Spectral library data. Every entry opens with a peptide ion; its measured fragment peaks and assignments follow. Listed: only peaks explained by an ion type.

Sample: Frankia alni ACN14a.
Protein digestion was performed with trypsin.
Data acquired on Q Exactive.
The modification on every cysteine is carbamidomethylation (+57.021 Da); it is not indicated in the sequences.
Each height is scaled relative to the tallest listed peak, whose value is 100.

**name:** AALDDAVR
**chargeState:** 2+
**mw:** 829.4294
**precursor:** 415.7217
72.082 | 18.7 (imm. V)
86.097 | 100.0 (imm. L/I)
88.040 | 2.8 (imm. D)
112.087 | 4.3 (imm. R-NH3)
115.087 | 29.3 (a2)
143.082 | 17.2 (b2)
143.118 | 6.4 (internal-AV-CO)
157.134 | 13.4 (internal-AL-CO)
158.093 | 8.9 (y1-NH3)
171.113 | 4.5 (internal-AV)
175.119 | 40.9 (y1)
185.129 | 4.7 (internal-AL)
256.166 | 1.3 (b3)
274.187 | 1.3 (y2)
302.098 | 2.2 (internal-DDA)
345.224 | 13.1 (y3)
460.251 | 16.0 (y4)
575.278 | 23.1 (y5)
688.362 | 6.4 (y6)
$$$$
Confidence: almost certain

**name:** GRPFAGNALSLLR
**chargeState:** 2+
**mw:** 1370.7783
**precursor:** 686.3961
112.087 | 7.3 (imm. R-NH3)
120.081 | 15.8 (imm. F)
157.108 | 4.9 (y1-H2O)
158.092 | 9.8 (y1-NH3)
175.119 | 100.0 (y1)
197.104 | 40.0 (b2-NH3)
214.130 | 32.6 (b2)
271.174 | 5.1 (y2-NH3)
486.253 | 4.1 (b10^2+)
579.835 | 13.1 (y11^2+)
677.396 | 6.9 (parent-H2O^2+)
677.891 | 8.4 (parent-NH3^2+)
771.378 | 4.2 (b8)
843.510 | 8.5 (y8)
914.540 | 10.1 (y9)
953.481 | 4.1 (b10-H2O)
954.475 | 4.3 (b10-NH3)
1158.663 | 44.8 (y11)
1197.671 | 7.4 (b12)
$$$$
Confidence: almost certain

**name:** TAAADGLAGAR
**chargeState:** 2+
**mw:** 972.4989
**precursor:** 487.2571
74.061 | 10.2 (a1)
86.097 | 23.0 (imm. L/I)
101.071 | 11.6 (internal-AG-CO)
112.087 | 1.7 (imm. R-NH3)
115.087 | 16.0 (internal-AA-CO)
129.066 | 1.5 (internal-AG)
143.082 | 17.7 (internal-AA)
145.097 | 94.5 (a2)
155.081 | 1.9 (b2-H2O)
157.109 | 2.0 (y1-H2O)
157.134 | 11.5 (internal-LA-CO)
158.092 | 5.8 (y1-NH3)
171.113 | 1.6 (internal-GL)
173.092 | 100.0 (b2)
175.119 | 27.3 (y1)
185.128 | 6.1 (internal-LA)
187.072 | 1.4 (internal-AD)
226.118 | 5.7 (b3-H2O)
244.129 | 39.0 (b3)
258.109 | 5.5 (internal-AAD)
286.139 | 7.7 (internal-DGL)
303.178 | 9.8 (y3)
315.165 | 2.4 (b4)
329.144 | 1.4 (internal-AAAD)
374.215 | 20.7 (y4)
544.320 | 48.5 (y6)
659.347 | 45.6 (y7)
730.384 | 41.0 (y8)
801.422 | 53.9 (y9)
$$$$
Confidence: almost certain

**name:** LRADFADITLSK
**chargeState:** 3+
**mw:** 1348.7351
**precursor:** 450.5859
112.087 | 5.4 (imm. R-NH3)
120.081 | 100.0 (imm. F)
129.103 | 20.9 (y1-H2O)
130.087 | 9.3 (y1-NH3)
147.113 | 15.1 (y1)
216.134 | 5.1 (y2-H2O)
234.145 | 24.8 (y2)
312.156 | 5.8 (internal-DIT-H2O)
330.167 | 5.0 (internal-DIT)
347.229 | 8.2 (y3)
448.279 | 18.7 (y4)
456.257 | 29.3 (b4)
550.297 | 2.2 (b10-NH3^2+)
561.357 | 5.3 (y5)
575.331 | 2.4 (a5)
603.326 | 29.6 (b5)
658.380 | 2.5 (y6-H2O)
674.358 | 9.4 (b6)
676.388 | 16.4 (y6)
747.423 | 5.6 (y7)
789.389 | 24.3 (b7)
$$$$
Confidence: almost certain

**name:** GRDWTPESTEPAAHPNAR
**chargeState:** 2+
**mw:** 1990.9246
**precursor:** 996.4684
175.118 | 19.5 (y1)
197.103 | 3.7 (b2-NH3)
214.129 | 4.8 (b2)
312.127 | 3.5 (b3-NH3)
329.157 | 31.4 (b3)
440.227 | 5.5 (y4-NH3)
457.254 | 20.6 (y4)
594.309 | 6.5 (y5)
616.285 | 6.5 (b5)
665.344 | 3.5 (y6)
688.834 | 5.4 (y13^2+)
833.437 | 60.0 (y8)
842.373 | 19.9 (b7)
909.416 | 5.5 (b17^2+)
911.408 | 5.7 (b8-H2O)
962.478 | 4.9 (y9)
987.462 | 45.7 (parent-H2O^2+)
987.960 | 100.0 (parent-NH3^2+)
1131.499 | 3.7 (a10)
1150.551 | 23.5 (y11)
1159.510 | 33.6 (b10)
1376.659 | 37.0 (y13)
1398.625 | 5.7 (b13)
1477.710 | 6.1 (y14)
1535.680 | 20.4 (b14)
1663.764 | 26.3 (y15)
$$$$
Confidence: almost certain

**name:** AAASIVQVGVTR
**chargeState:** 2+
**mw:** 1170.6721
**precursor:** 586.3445
84.045 | 3.4 (imm. Q-NH3)
86.097 | 42.7 (imm. L/I)
101.071 | 3.9 (imm. Q)
112.087 | 6.2 (imm. R-NH3)
115.087 | 20.6 (a2)
131.081 | 3.6 (internal-AS-CO)
143.082 | 48.8 (b2)
158.092 | 4.7 (y1-NH3)
159.076 | 7.9 (internal-AS)
173.129 | 9.6 (internal-SI-CO)
175.119 | 42.7 (y1)
185.165 | 4.3 (internal-IV-CO)
201.124 | 15.9 (internal-SI)
212.103 | 12.9 (internal-AAS-H2O)
213.159 | 4.3 (internal-IV)
214.118 | 16.4 (b3)
228.134 | 5.7 (internal-VQ)
230.114 | 4.5 (internal-AAS)
254.150 | 12.6 (internal-ASI-H2O)
272.162 | 7.0 (internal-ASI)
276.167 | 8.2 (y2)
283.140 | 30.6 (b4-H2O)
301.151 | 15.9 (b4)
343.197 | 7.0 (internal-AASI)
358.211 | 2.3 (y3-NH3)
375.236 | 6.7 (y3)
379.731 | 2.3 (y7^2+)
386.243 | 6.6 (a5)
396.224 | 15.8 (b5-H2O)
414.235 | 5.3 (b5)
432.257 | 33.3 (y4)
531.325 | 21.5 (y5)
577.333 | 4.2 (parent-H2O^2+)
641.368 | 4.7 (b7)
642.359 | 7.5 (y6-NH3)
659.383 | 52.8 (y6)
741.430 | 2.3 (y7-NH3)
758.453 | 100.0 (y7)
871.533 | 22.4 (y8)
958.569 | 26.5 (y9)
1029.608 | 11.6 (y10)
$$$$
Confidence: almost certain